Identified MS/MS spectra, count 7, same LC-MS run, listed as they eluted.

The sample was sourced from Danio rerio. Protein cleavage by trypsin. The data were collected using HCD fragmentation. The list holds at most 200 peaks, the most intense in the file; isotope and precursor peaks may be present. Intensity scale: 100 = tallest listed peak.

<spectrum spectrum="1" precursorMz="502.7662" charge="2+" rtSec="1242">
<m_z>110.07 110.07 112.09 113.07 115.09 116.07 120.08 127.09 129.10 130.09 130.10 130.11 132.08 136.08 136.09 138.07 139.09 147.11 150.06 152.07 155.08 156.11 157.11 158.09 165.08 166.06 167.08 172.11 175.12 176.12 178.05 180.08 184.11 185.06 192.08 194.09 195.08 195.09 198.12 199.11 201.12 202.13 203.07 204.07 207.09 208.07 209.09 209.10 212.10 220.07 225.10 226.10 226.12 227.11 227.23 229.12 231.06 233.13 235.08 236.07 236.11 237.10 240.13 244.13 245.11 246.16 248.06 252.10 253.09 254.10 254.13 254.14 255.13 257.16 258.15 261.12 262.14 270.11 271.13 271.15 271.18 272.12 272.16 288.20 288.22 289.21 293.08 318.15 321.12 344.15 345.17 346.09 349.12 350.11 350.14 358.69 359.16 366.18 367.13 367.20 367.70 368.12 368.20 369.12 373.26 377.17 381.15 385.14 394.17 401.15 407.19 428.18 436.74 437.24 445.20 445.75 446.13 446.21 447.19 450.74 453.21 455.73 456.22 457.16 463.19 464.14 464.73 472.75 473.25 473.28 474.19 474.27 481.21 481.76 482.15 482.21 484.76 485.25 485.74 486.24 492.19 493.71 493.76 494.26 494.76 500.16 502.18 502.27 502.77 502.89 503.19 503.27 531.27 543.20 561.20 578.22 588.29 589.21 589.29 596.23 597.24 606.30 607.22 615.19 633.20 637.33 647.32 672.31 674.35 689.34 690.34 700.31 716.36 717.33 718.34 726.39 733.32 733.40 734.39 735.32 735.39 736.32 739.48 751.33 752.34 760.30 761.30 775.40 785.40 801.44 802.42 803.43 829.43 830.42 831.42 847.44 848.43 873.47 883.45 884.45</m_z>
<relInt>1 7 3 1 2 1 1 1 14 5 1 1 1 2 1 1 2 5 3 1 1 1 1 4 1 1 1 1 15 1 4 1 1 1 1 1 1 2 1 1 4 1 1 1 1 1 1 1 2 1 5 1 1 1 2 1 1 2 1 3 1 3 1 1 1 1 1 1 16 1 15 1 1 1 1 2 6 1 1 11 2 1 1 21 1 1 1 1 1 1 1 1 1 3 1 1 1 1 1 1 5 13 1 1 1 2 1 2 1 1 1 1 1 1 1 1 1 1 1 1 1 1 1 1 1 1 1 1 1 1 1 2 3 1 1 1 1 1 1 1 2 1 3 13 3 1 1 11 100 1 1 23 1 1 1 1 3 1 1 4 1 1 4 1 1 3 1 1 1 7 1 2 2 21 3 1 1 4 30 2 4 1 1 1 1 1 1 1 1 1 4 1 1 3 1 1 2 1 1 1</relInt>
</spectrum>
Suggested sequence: NRPYGQ[+0.9840]LR
Conf.: near certain
Cleavages seen: 7 of 7
Assigned peaks:
Imm-R-NH3	112.09
Imm-Y	136.08
y1-H2O	157.11
y1-NH3	158.09
y1	175.12
y1 iso1	176.12
int(PY-CO)	233.13
b2-NH3	254.13
b2-NH3 iso1	255.13
int(PY)	261.12
b2	271.15
y2-NH3	271.18
b2 iso1	272.16
y2	288.20
y2 iso1	289.21
int(PYG)	318.15
int(YGQ[+0.9840])	350.14
y6++	367.70
y6++ iso1	368.20
y7-NH3++	437.24
y7++	445.75
int(PYGQ[+0.9840])	447.19
y4	474.27
parent-H2O++	493.76
parent-NH3++	494.26
parent-NH3++ iso1	494.76
parent++	502.77
parent++ iso1	503.27
b4	531.27
b5	588.29
b5 iso1	589.29
y5	637.33
a6	689.34
a6 iso1	690.34
b6-NH3	700.31
b6	717.33
b6 iso1	718.34
y6	734.39
y6 iso1	735.39
a7	802.42
a7 iso1	803.43
b7	830.42
b7 iso1	831.42
y7-NH3	873.47

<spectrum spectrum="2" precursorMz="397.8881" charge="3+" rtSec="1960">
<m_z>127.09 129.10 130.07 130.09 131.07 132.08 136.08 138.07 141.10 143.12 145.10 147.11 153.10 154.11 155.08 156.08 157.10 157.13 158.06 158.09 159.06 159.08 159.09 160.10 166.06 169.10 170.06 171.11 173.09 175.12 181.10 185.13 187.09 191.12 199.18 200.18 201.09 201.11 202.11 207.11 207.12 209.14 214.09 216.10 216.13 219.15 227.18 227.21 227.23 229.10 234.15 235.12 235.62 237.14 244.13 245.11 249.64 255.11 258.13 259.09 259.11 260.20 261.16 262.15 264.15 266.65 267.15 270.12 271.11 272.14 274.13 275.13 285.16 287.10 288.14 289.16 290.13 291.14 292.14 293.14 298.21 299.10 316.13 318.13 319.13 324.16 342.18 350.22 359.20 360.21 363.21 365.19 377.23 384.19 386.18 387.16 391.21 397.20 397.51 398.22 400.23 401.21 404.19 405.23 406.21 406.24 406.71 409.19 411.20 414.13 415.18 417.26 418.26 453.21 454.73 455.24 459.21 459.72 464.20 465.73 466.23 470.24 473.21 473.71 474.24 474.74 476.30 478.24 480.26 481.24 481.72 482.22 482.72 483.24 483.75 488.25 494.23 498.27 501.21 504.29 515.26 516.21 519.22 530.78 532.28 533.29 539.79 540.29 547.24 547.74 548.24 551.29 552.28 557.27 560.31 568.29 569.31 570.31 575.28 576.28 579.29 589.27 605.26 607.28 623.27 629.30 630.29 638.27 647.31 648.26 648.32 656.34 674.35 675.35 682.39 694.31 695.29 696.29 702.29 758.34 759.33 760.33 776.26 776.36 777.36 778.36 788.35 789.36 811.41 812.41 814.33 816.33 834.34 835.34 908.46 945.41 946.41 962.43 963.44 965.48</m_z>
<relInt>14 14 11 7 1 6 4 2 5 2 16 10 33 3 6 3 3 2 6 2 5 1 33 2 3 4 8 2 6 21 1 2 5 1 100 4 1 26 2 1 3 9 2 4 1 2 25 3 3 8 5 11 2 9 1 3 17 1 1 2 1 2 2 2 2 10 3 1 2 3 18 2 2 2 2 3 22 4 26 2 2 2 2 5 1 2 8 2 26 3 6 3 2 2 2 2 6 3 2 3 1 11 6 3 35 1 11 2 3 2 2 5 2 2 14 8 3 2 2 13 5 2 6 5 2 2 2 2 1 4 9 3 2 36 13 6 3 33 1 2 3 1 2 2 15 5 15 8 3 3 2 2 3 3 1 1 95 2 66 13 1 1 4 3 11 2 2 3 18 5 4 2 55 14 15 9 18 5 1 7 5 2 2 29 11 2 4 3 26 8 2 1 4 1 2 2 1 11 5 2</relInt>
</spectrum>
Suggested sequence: LIGPHVSEPSR
Conf.: near certain
Cleavages seen: 10 of 10; Protein match: glycogenin glucosyltransferase (gyg1a, Q803Q1)
Assigned peaks:
y1-NH3	158.09
y1	175.12
a2	199.18
a2 iso1	200.18
b2	227.18
y2	262.15
int(GPH)	292.14
int(GPH) iso1	293.14
y3-NH3	342.18
y3	359.20
y3 iso1	360.21
int(GPHV)	391.21
int(IGPH)	405.23
y7++	406.21
y7++ iso1	406.71
int(HVSE)	453.21
y8++	454.73
y8++ iso1	455.24
y4-H2O	470.24
y9-H2O++	474.24
y9-H2O++ iso1	474.74
y9++	483.24
y9++ iso1	483.75
y4	488.25
y10-H2O++	530.78
y10++	539.79
y10++ iso1	540.29
y5-H2O	557.27
y5	575.28
y5 iso1	576.28
y6-H2O	656.34
y6	674.35
y6 iso1	675.35
y7	811.41
y7 iso1	812.41
y8	908.46
y9	965.48

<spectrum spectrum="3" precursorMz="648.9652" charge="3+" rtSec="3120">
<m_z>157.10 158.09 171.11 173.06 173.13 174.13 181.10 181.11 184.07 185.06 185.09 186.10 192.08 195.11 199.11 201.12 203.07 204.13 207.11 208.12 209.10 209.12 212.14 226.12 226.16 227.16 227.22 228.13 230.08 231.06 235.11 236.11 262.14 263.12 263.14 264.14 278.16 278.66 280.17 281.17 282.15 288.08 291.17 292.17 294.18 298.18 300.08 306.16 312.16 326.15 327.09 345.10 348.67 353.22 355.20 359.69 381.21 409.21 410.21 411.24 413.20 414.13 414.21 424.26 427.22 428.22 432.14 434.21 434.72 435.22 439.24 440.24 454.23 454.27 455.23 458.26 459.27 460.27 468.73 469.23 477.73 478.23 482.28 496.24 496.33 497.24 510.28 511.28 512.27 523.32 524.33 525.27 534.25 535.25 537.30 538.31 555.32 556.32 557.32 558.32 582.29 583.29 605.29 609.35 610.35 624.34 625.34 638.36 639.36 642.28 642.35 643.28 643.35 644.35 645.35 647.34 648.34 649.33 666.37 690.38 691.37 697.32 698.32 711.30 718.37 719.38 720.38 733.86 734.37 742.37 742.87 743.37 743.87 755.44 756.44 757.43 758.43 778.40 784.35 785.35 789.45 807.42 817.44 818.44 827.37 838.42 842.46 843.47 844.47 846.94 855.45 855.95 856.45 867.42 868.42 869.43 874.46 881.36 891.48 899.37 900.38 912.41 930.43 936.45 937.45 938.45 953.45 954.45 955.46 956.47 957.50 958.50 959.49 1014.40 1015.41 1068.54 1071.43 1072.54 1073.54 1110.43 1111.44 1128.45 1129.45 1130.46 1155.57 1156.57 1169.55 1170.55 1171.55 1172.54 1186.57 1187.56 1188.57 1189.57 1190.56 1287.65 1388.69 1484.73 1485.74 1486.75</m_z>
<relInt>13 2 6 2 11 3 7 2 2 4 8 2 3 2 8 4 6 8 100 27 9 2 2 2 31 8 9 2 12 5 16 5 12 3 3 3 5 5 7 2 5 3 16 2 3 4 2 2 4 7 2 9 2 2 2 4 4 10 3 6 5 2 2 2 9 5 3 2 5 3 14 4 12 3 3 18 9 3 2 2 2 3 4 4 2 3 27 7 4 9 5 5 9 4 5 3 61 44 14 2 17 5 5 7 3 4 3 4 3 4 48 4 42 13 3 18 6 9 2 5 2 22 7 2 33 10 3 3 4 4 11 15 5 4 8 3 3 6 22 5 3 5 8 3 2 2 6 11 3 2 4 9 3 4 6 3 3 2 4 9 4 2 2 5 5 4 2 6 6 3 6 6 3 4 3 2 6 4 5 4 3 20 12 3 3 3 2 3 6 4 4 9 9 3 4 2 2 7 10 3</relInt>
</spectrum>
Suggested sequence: AHPPMIAVGGDDSN[+0.9840]GAYSGK
Conf.: near certain
Cleavages seen: 16 of 19; Protein match: Nucleoporin SEH1 (seh1l, Q6TGU2)
Assigned peaks:
a2	181.11
y2	204.13
b2	209.10
int(AVG)	228.13
int(GGD)	230.08
a3	278.16
int(GDD)	288.08
y3	291.17
y3 iso1	292.17
b3	306.16
int(PPM)	326.15
int(GGDD)	345.10
b7++	359.69
int(PPMI)	439.24
int(PPMI) iso1	440.24
y4	454.23
y4 iso1	455.23
int(PPMIA)	510.28
int(PPMIA) iso1	511.28
y5	525.27
b5	534.25
b5 iso1	535.25
y6	582.29
y6 iso1	583.29
int(PPMIAV)	609.35
int(PPMIAV) iso1	610.35
b6	647.34
b6 iso1	648.34
a7	690.38
y7	697.32
y7 iso1	698.32
b7	718.37
b7 iso1	719.38
b7 iso2	720.38
y8	784.35
y8 iso1	785.35
a8	789.45
b8	817.44
b8 iso1	818.44
b9	874.46
y9-H2O	881.36
y9	899.37
y9 iso1	900.38
y10	1014.40
y10 iso1	1015.41
y11	1071.43
y12-H2O	1110.43
y12-H2O iso1	1111.44
y12	1128.45
y12 iso1	1129.45
y12 iso2	1130.46

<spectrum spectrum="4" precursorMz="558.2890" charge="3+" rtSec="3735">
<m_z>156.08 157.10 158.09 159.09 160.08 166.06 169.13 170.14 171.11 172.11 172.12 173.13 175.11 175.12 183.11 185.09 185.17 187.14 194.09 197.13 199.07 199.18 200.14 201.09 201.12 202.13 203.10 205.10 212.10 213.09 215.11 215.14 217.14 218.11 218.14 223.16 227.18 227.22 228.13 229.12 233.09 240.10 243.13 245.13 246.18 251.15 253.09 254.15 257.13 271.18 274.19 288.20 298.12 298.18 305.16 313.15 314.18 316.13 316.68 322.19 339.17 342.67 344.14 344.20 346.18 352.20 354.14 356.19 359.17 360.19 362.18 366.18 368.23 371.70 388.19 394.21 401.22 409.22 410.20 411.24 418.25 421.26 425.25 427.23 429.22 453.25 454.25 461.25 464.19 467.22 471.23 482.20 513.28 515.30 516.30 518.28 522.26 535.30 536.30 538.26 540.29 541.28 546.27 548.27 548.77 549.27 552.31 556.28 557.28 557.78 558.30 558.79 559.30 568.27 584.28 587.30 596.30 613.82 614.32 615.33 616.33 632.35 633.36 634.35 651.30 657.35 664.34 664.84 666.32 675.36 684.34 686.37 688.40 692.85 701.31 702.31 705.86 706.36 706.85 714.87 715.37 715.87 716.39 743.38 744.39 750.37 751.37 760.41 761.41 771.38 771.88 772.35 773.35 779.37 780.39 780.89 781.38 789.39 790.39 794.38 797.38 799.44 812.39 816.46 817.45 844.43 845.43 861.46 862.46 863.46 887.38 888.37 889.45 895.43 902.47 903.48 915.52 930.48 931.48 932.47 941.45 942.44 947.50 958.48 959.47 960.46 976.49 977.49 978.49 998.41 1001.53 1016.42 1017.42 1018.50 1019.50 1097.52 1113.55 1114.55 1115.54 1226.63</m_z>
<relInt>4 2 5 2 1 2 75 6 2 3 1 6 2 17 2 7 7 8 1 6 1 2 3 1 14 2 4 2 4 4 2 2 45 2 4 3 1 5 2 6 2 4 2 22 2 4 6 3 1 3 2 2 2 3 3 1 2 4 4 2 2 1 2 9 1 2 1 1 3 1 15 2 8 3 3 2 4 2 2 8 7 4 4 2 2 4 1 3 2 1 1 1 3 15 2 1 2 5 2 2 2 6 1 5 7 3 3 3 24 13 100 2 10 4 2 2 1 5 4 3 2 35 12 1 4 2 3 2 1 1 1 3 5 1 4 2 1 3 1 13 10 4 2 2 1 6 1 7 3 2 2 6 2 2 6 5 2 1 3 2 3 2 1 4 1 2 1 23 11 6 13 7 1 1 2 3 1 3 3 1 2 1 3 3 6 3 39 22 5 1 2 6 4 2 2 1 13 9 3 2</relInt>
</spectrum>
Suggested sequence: LMTTLHN[+0.9840]TQPNFVR
Conf.: near certain
Cleavages seen: 13 of 13
Assigned peaks:
y1-NH3	158.09
int(TT-CO)	175.11
y1	175.12
int(TT-H2O)	185.09
int(TL-CO)	187.14
int(TL-H2O)	197.13
int(TT)	203.10
int(MT-CO)	205.10
int(PN)	212.10
int(TL)	215.14
a2	217.14
a2 iso1	218.14
int(LH-CO)	223.16
int(MT)	233.09
b2	245.13
int(LH)	251.15
int(HN[+0.9840])	253.09
y2	274.19
y5++	316.68
b3	346.18
int(TLH)	352.20
int(HN[+0.9840]T)	354.14
int(PNF)	359.17
int(LHN[+0.9840])	366.18
y3	421.26
b4-H2O	429.22
int(TTLH)	453.25
int(TTLH) iso1	454.25
int(TLHN[+0.9840])	467.22
int(HN[+0.9840]TQ)	482.20
y4-NH3	518.28
y4	535.30
y9-H2O++	548.27
y9-H2O++ iso1	548.77
y9-H2O++ iso2	549.27
y10++	613.82
y10++ iso1	614.32
y5	632.35
y5 iso1	633.36
y5 iso2	634.35
y11++	664.34
y11++ iso1	664.84
y12-H2O++	705.86
y12-NH3++	706.36
y12++	714.87
y12++ iso1	715.37
y12++ iso2	715.87
y6-NH3	743.38
y6-NH3 iso1	744.39
y6	760.41
y13-H2O++	771.38
y13-NH3++	771.88
y13++	780.39
y13++ iso1	780.89
b7-H2O	794.38
y7-NH3	844.43
y7-NH3 iso1	845.43
y7	861.46
y7 iso1	862.46
y7 iso2	863.46
b8-H2O	895.43
y8-H2O	958.48
y8-NH3	959.47
y8	976.49
y8 iso1	977.49
y8 iso2	978.49
y9	1113.55
y9 iso1	1114.55
y10	1226.63

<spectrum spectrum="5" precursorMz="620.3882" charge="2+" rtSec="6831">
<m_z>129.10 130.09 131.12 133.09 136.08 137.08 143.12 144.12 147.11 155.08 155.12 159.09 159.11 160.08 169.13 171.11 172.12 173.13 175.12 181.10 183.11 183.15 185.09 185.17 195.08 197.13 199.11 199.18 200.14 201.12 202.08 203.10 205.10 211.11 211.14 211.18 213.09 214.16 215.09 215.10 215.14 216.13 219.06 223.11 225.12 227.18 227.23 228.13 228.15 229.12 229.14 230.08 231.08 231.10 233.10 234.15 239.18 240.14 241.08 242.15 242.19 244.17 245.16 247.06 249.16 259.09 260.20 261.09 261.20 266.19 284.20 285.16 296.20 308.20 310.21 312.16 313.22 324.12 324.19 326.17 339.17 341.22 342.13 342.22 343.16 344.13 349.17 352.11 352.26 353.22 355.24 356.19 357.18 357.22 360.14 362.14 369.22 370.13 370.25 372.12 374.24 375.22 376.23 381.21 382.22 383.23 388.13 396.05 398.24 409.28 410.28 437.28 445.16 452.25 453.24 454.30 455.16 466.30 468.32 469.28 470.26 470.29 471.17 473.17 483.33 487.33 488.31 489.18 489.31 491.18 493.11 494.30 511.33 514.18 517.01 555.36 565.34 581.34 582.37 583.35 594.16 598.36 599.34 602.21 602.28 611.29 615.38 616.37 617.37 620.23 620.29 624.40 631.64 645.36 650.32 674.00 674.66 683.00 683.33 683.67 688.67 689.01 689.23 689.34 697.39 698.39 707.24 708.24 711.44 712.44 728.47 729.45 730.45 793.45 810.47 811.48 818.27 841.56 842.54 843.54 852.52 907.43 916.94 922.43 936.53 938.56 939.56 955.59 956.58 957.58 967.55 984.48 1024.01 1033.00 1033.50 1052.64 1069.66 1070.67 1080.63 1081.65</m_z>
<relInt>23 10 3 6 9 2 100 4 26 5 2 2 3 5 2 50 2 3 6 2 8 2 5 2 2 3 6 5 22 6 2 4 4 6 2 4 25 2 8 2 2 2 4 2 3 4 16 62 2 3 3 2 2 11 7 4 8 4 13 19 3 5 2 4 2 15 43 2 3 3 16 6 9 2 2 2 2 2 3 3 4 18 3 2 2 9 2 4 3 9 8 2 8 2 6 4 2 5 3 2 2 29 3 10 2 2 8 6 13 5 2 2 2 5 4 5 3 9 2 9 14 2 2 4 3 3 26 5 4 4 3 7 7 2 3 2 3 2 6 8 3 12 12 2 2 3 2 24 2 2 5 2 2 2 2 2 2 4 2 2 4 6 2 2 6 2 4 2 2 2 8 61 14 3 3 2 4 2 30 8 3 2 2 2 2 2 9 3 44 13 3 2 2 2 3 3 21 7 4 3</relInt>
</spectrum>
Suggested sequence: GILNILQLN[+0.9840]LK
Conf.: near certain
Cleavages seen: 9 of 10
Assigned peaks:
y1-H2O	129.10
y1-NH3	130.09
a2	143.12
a2 iso1	144.12
y1	147.11
b2	171.11
b2 iso1	172.12
int(IL-CO)	199.18
int(LN-CO)	200.14
int(LN[+0.9840]-CO)	201.12
int(LQ-CO)	214.16
int(IL)	227.18
int(LN)	228.13
int(LN[+0.9840])	229.12
int(LN) iso1	229.14
int(LQ)	242.15
y2-H2O	242.19
y2	260.20
y2 iso1	261.20
b3-H2O	266.19
b3	284.20
int(ILN)	341.22
int(ILN) iso1	342.22
int(ILQ)	355.24
int(QLN[+0.9840])	357.18
y3-H2O	357.22
a4	370.25
y3	375.22
y3 iso1	376.23
b4-NH3	381.21
b4-NH3 iso1	382.22
b4	398.24
int(ILNI)	454.30
int(ILQL)	468.32
int(NILQ)	469.28
int(LQLN[+0.9840])	470.26
a5	483.33
y4	488.31
y4 iso1	489.31
b5-NH3	494.30
b5	511.33
y5-NH3	599.34
y5	616.37
y5 iso1	617.37
b6	624.40
y6	729.45
y6 iso1	730.45
y7	842.54
y7 iso1	843.54
y8-NH3	939.56
y8	956.58
y8 iso1	957.58
y9-NH3	1052.64
y9	1069.66
y9 iso1	1070.67

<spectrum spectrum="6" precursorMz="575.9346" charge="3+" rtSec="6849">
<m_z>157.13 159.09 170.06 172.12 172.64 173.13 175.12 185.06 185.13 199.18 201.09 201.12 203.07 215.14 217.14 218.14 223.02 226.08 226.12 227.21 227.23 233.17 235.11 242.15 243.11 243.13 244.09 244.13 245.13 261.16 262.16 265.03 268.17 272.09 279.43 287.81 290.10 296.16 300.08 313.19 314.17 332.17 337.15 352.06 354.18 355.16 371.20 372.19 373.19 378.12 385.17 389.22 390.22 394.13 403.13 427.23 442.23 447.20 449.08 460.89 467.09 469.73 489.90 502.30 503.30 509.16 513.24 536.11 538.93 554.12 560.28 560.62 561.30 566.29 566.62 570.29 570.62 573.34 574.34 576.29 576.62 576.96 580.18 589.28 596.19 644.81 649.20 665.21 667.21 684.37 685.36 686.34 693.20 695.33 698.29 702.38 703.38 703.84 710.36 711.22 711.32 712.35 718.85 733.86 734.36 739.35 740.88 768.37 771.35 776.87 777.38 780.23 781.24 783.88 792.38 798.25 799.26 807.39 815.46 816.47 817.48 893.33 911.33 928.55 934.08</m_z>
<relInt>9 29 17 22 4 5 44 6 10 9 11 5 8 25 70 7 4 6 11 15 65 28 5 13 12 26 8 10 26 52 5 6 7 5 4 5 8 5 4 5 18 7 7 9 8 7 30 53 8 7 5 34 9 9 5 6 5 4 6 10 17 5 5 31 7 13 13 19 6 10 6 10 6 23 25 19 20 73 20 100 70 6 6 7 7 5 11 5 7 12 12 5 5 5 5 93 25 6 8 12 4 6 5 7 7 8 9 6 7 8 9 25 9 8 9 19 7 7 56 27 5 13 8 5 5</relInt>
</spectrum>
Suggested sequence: MLC[+45.9877]DSDSILEAIQNK
Conf.: very likely
Protein match: NADH dehydrogenase [ubiquinone] flavoprotein 2, mitochondrial (ndufv2, Q6PBX8)
Assigned peaks:
int(AI-CO)	157.13
int(SI-CO)	173.13
int(DS-H2O)	185.06
int(AI)	185.13
int(EA)	201.09
int(SI)	201.12
int(DS)	203.07
int(LE-CO)	215.14
a2	217.14
a2 iso1	218.14
int(IQ)	242.15
int(QN)	243.11
int(LE)	243.13
y2-NH3	244.13
b2	245.13
y2	261.16
y2 iso1	262.16
int(C[+45.9877]D)	265.03
int(SDS-H2O)	272.09
int(SDS)	290.10
int(LEA-H2O)	296.16
int(LEA)	314.17
int(C[+45.9877]DS)	352.06
y3-H2O	371.20
y3-NH3	372.19
y3-NH3 iso1	373.19
int(LC[+45.9877]D)	378.12
y3	389.22
y3 iso1	390.22
b3	394.13
int(AIQN)	427.23
int(EAIQ)	442.23
int(C[+45.9877]DSD)	467.09
y4	502.30
y4 iso1	503.30
b4	509.16
y5	573.34
y5 iso1	574.34
b5	596.19
y6-H2O	684.37
b6-H2O	693.20
y6	702.38
y6 iso1	703.38
b6	711.22
b7-H2O	780.23
b7-H2O iso1	781.24
b7	798.25
b7 iso1	799.26
y7	815.46
y7 iso1	816.47
b8-H2O	893.33
b8	911.33
y8	928.55

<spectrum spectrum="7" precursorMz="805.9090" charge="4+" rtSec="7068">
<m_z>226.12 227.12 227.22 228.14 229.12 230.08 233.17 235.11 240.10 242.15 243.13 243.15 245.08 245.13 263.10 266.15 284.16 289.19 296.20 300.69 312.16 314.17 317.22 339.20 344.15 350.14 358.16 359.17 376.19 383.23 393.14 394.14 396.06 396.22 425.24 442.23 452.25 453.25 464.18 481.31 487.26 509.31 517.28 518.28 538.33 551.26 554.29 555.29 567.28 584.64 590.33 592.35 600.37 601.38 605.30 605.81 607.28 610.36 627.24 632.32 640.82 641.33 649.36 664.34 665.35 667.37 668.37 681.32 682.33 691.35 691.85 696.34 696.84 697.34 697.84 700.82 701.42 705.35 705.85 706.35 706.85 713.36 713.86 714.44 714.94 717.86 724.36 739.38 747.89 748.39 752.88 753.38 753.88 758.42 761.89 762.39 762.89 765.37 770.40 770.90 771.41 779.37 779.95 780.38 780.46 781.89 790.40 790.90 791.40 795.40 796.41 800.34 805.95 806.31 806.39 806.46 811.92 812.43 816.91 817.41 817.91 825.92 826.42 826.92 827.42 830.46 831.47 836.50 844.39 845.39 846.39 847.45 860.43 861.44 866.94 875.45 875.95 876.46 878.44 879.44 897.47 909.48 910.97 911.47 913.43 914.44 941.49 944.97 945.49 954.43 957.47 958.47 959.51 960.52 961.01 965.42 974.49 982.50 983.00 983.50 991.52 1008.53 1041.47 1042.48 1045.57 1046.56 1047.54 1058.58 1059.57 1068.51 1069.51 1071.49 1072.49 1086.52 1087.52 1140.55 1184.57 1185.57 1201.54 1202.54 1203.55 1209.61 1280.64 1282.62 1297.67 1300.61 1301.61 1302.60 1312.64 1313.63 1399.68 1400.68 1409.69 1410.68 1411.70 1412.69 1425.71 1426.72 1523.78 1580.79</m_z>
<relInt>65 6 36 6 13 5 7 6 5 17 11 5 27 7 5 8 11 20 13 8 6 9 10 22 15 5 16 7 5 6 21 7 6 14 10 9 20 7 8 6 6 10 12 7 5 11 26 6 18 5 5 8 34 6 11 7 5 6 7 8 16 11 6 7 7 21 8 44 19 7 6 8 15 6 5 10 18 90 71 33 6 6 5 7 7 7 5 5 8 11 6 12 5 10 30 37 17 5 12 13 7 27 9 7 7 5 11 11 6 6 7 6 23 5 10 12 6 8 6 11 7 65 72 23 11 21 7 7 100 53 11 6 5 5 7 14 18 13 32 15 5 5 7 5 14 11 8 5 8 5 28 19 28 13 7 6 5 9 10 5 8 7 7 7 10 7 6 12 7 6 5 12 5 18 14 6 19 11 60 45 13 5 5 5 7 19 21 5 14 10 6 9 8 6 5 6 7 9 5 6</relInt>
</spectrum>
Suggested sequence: GLPQLGTLGAGNHYAEIQVVDEIYNDYAAK at M+1
Conf.: very likely
Cleavages seen: 14 of 29; Protein match: RNA-splicing ligase RtcB homolog (rtcb, Q6NZS4)
Assigned peaks:
int(LGA)	242.15
y3	289.19
int(AEI)	314.17
int(LPQ)	339.20
int(VDE)	344.15
int(DYA)	350.14
int(DEI)	358.16
int(DEI) iso1	359.17
int(YND)	393.14
int(YND) iso1	394.14
b4	396.22
int(AEIQ)	442.23
y4	452.25
y4 iso1	453.25
int(NDYA)	464.18
a5	481.31
b5	509.31
y5	567.28
int(PQLGTL)	610.36
b7-H2O	649.36
y6	681.32
y6 iso1	682.33
b16-NH3++	781.89
b16++	790.40
b16++ iso1	790.90
y29++++	791.40
y7	844.39
y7 iso1	845.39
y7 iso2	846.39
b18++	910.97
b18++ iso1	911.47
y8	957.47
y8 iso1	958.47
y9	1086.52
y9 iso1	1087.52
y10	1201.54
y10 iso1	1202.54
y10 iso2	1203.55
y11	1300.61
y11 iso1	1301.61
y12	1399.68
y12 iso1	1400.68
y26++	1412.69